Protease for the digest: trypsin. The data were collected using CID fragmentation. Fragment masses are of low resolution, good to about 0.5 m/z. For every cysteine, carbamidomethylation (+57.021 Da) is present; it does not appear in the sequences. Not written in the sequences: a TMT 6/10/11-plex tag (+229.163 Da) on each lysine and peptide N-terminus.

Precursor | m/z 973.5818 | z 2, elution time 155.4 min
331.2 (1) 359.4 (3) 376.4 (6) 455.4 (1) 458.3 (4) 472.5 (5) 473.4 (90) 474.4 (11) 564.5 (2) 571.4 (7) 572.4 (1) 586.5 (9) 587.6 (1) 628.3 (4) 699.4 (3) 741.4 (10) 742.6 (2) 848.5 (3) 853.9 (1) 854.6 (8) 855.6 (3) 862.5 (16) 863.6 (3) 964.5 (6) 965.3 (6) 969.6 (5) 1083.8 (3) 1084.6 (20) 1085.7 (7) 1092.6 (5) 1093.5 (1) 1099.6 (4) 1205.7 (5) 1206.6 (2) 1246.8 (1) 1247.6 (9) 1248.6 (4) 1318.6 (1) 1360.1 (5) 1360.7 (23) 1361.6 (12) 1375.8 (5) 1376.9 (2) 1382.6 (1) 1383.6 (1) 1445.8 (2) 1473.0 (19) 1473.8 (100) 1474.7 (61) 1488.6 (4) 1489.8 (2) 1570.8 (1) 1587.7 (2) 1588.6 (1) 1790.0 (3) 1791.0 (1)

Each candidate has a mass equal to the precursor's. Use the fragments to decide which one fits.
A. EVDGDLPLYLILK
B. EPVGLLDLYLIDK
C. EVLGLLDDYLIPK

EVLGLLDDYLIPK, candidate C. Series b and y, matched ions: 6 for A, 4 for B and 23 for C.

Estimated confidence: near certain
Fragment assignments:
| m/z | ion |
|---|---|
| 331.2 | a1+ |
| 376.4 | y1+ |
| 458.3 | b2+ |
| 473.4 | y2+ |
| 474.4 | y2+ iso1 |
| 571.4 | b3+ |
| 572.4 | b3+ iso1 |
| 586.5 | y3+ |
| 587.6 | y3+ iso1 |
| 628.3 | b4+ |
| 699.4 | y4+ |
| 741.4 | b5+ |
| 742.6 | b5+ iso1 |
| 854.6 | b6+ |
| 855.6 | b6+ iso1 |
| 862.5 | y5+ |
| 863.6 | y5+ iso1 |
| 964.5 | precursor-H2O++ |
| 969.6 | b7+ |
| 1084.6 | b8+ |
| 1085.7 | b8+ iso1 |
| 1092.6 | y7+ |
| 1093.5 | y7+ iso1 |
| 1205.7 | y8+ |
| 1206.6 | y8+ iso1 |
| 1247.6 | b9+ |
| 1248.6 | b9+ iso1 |
| 1360.7 | b10+ |
| 1361.6 | b10+ iso1 |
| 1375.8 | y10+ |
| 1376.9 | y10+ iso1 |
| 1473.8 | b11+ |
| 1474.7 | b11+ iso1 |